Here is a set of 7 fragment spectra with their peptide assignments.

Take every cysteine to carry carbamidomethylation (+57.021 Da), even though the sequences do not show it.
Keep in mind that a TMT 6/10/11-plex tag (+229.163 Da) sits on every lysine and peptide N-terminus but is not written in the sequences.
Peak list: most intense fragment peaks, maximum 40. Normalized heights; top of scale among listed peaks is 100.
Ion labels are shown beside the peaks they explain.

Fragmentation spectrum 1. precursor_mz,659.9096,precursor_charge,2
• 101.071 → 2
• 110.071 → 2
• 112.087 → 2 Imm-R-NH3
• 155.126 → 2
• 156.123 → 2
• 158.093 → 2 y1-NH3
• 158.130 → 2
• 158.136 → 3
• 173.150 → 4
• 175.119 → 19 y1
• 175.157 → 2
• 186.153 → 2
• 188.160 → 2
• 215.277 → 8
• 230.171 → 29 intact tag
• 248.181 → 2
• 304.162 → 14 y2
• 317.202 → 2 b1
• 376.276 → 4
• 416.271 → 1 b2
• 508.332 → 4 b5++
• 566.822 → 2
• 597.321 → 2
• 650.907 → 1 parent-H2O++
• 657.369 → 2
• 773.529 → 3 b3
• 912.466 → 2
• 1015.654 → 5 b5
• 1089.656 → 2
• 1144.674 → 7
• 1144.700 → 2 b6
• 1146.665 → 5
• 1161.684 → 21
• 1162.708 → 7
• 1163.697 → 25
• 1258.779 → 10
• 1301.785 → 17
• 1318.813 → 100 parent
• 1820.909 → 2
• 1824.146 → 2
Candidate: SVKIEER, 95%
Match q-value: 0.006
Source protein: Heme-binding protein 1 (HEBP1, Q9NRV9)

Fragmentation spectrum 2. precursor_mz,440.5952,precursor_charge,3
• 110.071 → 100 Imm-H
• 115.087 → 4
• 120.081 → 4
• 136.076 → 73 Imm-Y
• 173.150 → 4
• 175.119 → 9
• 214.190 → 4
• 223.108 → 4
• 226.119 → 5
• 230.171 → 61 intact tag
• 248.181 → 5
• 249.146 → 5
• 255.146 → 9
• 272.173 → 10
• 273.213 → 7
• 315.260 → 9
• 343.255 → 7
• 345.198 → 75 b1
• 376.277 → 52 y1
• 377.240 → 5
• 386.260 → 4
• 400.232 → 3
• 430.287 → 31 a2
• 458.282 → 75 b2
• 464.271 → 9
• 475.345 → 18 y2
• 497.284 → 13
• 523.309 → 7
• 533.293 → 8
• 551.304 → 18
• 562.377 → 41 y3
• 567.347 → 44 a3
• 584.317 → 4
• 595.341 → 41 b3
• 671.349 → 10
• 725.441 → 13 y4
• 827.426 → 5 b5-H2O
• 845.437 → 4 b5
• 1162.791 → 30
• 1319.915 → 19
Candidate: DIHYSVK, 99%
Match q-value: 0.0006
Source protein: Ribosome maturation protein SBDS (SBDS, Q9Y3A5)

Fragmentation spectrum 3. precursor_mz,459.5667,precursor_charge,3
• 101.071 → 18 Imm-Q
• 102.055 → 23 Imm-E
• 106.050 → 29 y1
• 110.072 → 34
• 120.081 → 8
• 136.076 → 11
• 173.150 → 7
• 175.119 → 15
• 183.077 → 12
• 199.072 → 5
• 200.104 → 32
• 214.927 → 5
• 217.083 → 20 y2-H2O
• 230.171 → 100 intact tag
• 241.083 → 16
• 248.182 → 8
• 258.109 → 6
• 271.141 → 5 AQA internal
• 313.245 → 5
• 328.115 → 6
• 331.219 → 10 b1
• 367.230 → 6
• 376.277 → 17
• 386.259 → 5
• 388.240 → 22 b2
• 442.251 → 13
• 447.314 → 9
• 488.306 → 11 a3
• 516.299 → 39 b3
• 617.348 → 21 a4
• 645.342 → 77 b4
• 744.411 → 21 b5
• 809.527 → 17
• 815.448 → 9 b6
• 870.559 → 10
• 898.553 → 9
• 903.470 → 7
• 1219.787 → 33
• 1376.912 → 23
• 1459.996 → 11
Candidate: TGQEVAQAQES, 99%
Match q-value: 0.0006
Source protein: Protein FAM107B (FAM107B, Q9H098)

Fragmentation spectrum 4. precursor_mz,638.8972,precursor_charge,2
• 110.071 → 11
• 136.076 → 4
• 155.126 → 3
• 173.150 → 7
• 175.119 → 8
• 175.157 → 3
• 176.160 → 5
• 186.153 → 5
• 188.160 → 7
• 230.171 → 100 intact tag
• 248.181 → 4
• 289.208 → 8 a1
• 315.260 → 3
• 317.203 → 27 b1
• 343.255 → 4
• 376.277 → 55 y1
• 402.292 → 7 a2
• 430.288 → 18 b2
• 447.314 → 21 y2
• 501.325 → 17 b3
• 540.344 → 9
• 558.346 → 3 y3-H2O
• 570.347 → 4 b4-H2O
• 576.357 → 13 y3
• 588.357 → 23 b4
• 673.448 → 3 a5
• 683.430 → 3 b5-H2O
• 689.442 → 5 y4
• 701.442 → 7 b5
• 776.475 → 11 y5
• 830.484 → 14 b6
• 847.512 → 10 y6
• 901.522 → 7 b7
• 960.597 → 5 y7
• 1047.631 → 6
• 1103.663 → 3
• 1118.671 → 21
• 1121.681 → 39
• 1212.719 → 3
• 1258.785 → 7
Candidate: SLASIEAK, 99%
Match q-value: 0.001
Source protein: Protein ITPRID2 (ITPRID2, P28290)

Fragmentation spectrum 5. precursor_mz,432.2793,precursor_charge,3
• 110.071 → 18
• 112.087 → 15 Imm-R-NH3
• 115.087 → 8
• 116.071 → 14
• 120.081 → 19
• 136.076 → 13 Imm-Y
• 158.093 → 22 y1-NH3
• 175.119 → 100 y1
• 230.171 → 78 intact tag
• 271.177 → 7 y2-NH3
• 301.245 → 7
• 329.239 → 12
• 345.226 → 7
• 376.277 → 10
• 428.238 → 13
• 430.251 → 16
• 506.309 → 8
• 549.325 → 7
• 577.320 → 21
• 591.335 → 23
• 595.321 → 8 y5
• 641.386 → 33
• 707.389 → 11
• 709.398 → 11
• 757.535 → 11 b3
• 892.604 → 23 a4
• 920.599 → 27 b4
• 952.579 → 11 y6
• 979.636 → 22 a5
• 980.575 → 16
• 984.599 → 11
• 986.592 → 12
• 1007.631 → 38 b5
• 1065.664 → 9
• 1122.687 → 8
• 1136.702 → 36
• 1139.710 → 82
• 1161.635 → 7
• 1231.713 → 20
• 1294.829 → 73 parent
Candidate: LKGYSIR, 99%
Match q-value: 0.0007
Source protein: Zinc finger protein 318 (ZNF318, Q5VUA4)

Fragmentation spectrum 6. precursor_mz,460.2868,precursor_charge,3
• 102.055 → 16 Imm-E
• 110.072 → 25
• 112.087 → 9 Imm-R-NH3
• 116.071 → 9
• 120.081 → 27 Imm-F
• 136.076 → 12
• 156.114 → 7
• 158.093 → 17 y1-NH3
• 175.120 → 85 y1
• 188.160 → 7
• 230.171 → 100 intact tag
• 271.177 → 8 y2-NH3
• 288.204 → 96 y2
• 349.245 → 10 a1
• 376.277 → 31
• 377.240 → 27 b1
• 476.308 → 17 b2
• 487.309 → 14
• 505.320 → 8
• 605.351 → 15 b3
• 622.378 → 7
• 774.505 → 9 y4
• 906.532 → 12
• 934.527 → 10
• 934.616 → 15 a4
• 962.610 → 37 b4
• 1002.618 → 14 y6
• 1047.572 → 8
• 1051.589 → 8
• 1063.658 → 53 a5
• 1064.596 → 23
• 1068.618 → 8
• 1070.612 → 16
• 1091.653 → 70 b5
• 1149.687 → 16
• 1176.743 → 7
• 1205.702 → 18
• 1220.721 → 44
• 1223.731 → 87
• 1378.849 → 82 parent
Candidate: FVEKEIR, 99%
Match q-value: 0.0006
Source protein: V-type proton ATPase 116 kDa subunit a 1 (ATP6V0A1, Q93050)

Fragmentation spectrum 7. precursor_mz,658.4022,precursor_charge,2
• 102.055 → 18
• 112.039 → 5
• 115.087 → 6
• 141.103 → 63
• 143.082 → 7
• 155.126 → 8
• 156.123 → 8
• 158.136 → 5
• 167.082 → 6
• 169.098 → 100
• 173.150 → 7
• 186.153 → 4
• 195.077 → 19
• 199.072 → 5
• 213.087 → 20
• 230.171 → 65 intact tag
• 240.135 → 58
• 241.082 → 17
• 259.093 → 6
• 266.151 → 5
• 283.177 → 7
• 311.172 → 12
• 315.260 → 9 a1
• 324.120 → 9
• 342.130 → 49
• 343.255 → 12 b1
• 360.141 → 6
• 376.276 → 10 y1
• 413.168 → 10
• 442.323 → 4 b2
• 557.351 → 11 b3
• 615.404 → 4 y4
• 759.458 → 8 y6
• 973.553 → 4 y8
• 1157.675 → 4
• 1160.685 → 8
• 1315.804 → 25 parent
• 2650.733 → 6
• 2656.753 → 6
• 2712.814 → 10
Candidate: IVDSGPAAK, 90%
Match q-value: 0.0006
Source protein: E3 ubiquitin-protein ligase PDZRN3 (PDZRN3, Q9UPQ7)

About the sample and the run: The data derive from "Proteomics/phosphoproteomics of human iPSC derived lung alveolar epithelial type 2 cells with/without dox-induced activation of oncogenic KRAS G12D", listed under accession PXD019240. The specimen is from Homo sapiens. Proteins were digested with trypsin. Analysis was carried out on Q Exactive HF-X. Fragment m/z values are singly charged equivalents where a charge could be assigned, and as recorded otherwise.